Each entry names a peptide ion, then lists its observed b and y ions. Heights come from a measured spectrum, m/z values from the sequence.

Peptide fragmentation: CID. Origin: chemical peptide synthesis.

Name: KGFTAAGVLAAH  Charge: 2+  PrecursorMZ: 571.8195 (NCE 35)
186.124	1	b2
227.114	12	y2
284.166	1	y6(2+)
298.151	9	y3
317.171	1	b7(2+)
333.192	3	b3
355.203	1	y8(2+)
366.706	1	b8(2+)
411.235	12	y4
423.248	4	b9(2+)
434.240	3	b4
458.766	5	b10(2+)
479.261	1	y10(2+)
494.285	1	b11(2+)
505.277	17	b5
510.303	2	y5
567.325	1	y6
576.314	2	b6
633.336	2	b7
638.362	15	y7
709.399	13	y8
732.404	14	b8
810.447	11	y9
845.488	16	b9
916.525	25	b10
957.515	7	y10
987.562	100	b11
1014.537	27	y11

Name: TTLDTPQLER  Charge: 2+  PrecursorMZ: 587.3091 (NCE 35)
175.119	6	y1
203.103	20	b2
304.162	8	y2
316.187	4	b3
321.682	1	y5(2+)
372.206	4	y6(2+)
417.246	8	y3
431.214	24	b4
486.261	46	y8(2+)
532.261	34	b5
536.785	7	y9(2+)
545.304	3	y4
629.314	1	b6
642.357	100	y5
743.405	53	y6
757.373	3	b7
858.432	72	y7
870.457	3	b8
971.516	69	y8
999.499	4	b9
1072.563	1	y9

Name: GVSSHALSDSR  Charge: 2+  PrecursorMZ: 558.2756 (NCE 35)
157.097	1	b2
175.119	2	y1
244.129	3	b3
262.151	100	y2
289.151	1	y5(2+)
326.674	1	b7(2+)
331.161	1	b4
377.178	3	y3
393.199	16	y7(2+)
427.704	1	b9(2+)
436.715	10	y8(2+)
464.210	14	y4
468.220	12	b5
471.220	3	b10(2+)
480.231	41	y9(2+)
529.765	2	y10(2+)
539.257	16	b6
577.294	23	y5
648.331	36	y6
652.341	13	b7
739.373	3	b8
785.390	13	y7
854.400	81	b9
872.422	5	y8
941.432	1	b10
959.454	7	y9

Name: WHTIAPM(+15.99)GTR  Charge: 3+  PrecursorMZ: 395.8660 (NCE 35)
167.098	1	y3(2+)
175.119	1	y1
213.100	1	b3(2+)
240.615	1	y4(2+)
269.642	1	b4(2+)
276.167	1	y2
289.142	100	y5(2+)
305.161	4	b5(2+)
324.146	1	b2
324.660	6	y6(2+)
333.188	9	y3
353.687	4	b6(2+)
381.202	1	y7(2+)
425.193	1	b3
427.205	5	b7(2+)
431.726	1	y8(2+)
455.716	1	b8(2+)
480.223	3	y4
500.256	1	y9(2+)
506.239	1	b9(2+)
538.277	3	b4
577.276	9	y5
609.314	35	b5
648.313	1	y6
706.367	1	b6
853.403	1	b7
862.445	1	y8

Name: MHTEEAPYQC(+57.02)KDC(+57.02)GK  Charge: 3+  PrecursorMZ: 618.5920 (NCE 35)
204.134	1	y2
240.100	1	y4(2+)
250.102	1	b4(2+)
269.107	32	b2
304.147	1	y5(2+)
314.623	1	b5(2+)
350.142	1	b6(2+)
364.165	15	y3
370.154	3	b3
384.162	1	y6(2+)
398.668	1	b7(2+)
448.192	1	y7(2+)
479.192	4	y4
480.200	1	b8(2+)
499.197	1	b4
529.723	2	y8(2+)
544.229	1	b9(2+)
578.250	11	y9(2+)
607.287	34	y5
613.768	3	y10(2+)
624.245	1	b10(2+)
628.240	2	b5
678.290	6	y11(2+)
688.292	1	b11(2+)
699.277	4	b6
742.811	23	y12(2+)
745.806	8	b12(2+)
767.317	6	y6
793.335	100	y13(2+)
796.329	1	b7
854.332	3	b14(2+)
861.864	10	y14(2+)
895.376	2	y7
959.393	1	b8
1058.439	1	y8
1087.451	1	b9
1155.492	3	y9
1226.529	1	y10
1247.482	1	b10
1355.572	1	y11

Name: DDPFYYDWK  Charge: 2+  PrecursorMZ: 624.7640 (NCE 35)
231.061	3	b2
306.145	1	y4(2+)
328.114	2	b3
333.192	10	y2
448.219	5	y3
461.211	1	y6(2+)
475.182	5	b4
509.737	100	y7(2+)
567.251	3	y8(2+)
611.282	16	y4
638.246	8	b5
774.346	13	y5
801.309	4	b6
916.336	4	b7
921.414	5	y6
1018.467	15	y7
1102.415	2	b8

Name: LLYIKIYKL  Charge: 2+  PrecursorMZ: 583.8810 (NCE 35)
227.175	29	b2
260.197	8	y2
316.213	1	b5(2+)
332.723	1	y5(2+)
389.265	1	y6(2+)
390.239	28	b3
423.260	9	y3
454.286	1	b7(2+)
470.797	100	y7(2+)
503.323	7	b4
518.334	27	b8(2+)
527.339	70	y8(2+)
536.344	16	y4
631.418	3	b5
664.439	34	y5
744.502	13	b6
777.523	33	y6
907.565	24	b7
940.587	84	y7
1035.660	4	b8
1053.671	5	y8

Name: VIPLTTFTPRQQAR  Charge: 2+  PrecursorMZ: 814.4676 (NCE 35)
246.156	1	y2
310.213	1	b3
374.215	1	y3
423.297	1	b4
428.741	1	y7(2+)
502.273	5	y4
502.275	5	y8(2+)
524.344	2	b5
552.799	4	y9(2+)
603.323	3	y10(2+)
625.392	3	b6
627.864	1	b11(2+)
658.374	1	y5
659.865	2	y11(2+)
691.893	4	b12(2+)
708.391	100	y12(2+)
727.412	1	b13(2+)
755.427	6	y6
764.933	8	y13(2+)
772.460	2	b7
856.475	3	y7
873.508	1	b8
970.561	1	b9
1003.543	2	y8
1104.591	3	y9
1126.662	3	b10
1205.639	2	y10
1254.720	1	b11
1318.723	1	y11
1382.779	1	b12
1415.775	3	y12
1453.816	9	b13

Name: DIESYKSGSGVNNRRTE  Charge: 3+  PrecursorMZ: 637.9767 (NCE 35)
203.108	1	y3(2+)
229.118	5	b2
249.108	1	y2
338.180	1	y5(2+)
358.161	4	b3
395.202	1	y6(2+)
405.209	1	y3
412.195	1	b7(2+)
440.706	1	b8(2+)
445.193	3	b4
473.247	1	y8(2+)
484.222	1	b9(2+)
512.733	1	b10(2+)
516.763	2	y9(2+)
545.273	11	y10(2+)
561.310	1	y4
562.267	42	b11(2+)
588.789	66	y11(2+)
608.256	1	b5
619.288	1	b12(2+)
652.837	25	y12(2+)
675.353	1	y5
676.310	1	b13(2+)
734.369	38	y13(2+)
736.351	1	b6
754.360	1	b14(2+)
777.885	53	y14(2+)
789.396	1	y6
823.383	2	b7
842.406	100	y15(2+)
880.405	1	b8
882.935	1	b16(2+)
888.465	1	y7
898.948	1	y16(2+)
945.486	1	y8
967.437	1	b9
1024.458	1	b10
1032.518	1	y9
1089.540	1	y10
1123.527	1	b11
1176.572	1	y11
1237.570	1	b12